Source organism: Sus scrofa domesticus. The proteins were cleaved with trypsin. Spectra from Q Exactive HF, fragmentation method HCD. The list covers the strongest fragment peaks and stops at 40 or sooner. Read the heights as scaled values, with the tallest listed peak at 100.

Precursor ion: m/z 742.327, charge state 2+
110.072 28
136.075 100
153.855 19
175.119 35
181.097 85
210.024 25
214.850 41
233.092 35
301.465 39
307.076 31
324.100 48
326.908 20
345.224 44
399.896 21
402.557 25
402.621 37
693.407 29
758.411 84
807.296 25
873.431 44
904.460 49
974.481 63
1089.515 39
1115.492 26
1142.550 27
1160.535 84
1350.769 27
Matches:
1. YC(cam)ADTDGQLDLGR - 99%
Modified residues: carbamidomethylation on C2
Formula: C60H94N18O24S
Monoisotopic mass: 1482.6409 Da
Explained intensity: 50%
Neutral mass: 1482.639 Da
Order not fixed by the main ion series: Y1-C2, G7-D10, L11-G12
Matched peaks: [(136.075, "Imm-Y"), (758.411, "y7"), (1160.535, "y11"), (974.481, "y9"), (324.100, "b2"), (345.224, "y3"), (873.431, "y8"), (1089.515, "y10"), (175.119, "y1"), (1142.550, "y11-H2O")]